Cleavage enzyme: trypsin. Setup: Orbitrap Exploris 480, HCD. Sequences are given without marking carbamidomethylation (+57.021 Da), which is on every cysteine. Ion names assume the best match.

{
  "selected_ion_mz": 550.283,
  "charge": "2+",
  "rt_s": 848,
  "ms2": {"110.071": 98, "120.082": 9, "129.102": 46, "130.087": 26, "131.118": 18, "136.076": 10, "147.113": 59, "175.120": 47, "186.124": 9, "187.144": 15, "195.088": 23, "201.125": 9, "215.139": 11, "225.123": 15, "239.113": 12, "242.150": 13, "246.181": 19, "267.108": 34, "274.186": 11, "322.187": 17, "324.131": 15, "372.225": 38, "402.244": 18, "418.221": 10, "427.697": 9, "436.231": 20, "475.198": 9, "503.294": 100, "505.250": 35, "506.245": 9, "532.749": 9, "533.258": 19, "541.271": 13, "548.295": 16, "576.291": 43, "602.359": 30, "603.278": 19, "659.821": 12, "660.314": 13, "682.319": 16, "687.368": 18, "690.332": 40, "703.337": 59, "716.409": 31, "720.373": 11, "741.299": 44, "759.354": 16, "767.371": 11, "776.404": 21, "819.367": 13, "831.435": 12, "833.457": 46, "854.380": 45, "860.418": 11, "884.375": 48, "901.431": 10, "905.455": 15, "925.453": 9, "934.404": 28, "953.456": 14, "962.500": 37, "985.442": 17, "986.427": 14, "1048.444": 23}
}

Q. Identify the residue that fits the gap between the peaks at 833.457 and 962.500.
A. Spacing 129.043 -> glutamate (E), residue mass 129.043.

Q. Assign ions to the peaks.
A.
mz,ion
147.113,y1 +K
246.181,y2 +V
720.373,y6
833.457,y7 +I
962.500,y8 +E
267.108,b2 +HE
741.299,b6
854.380,b7 +L
427.697,b7++
953.456,b8 +V
129.102,y1-H2O
130.087,y1-NH3
239.113,a2
925.453,a8
541.271,parent-H2O++
475.198,int. ICSN
110.071,H immonium

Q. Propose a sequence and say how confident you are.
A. {"HEICSNLVK": "99%"}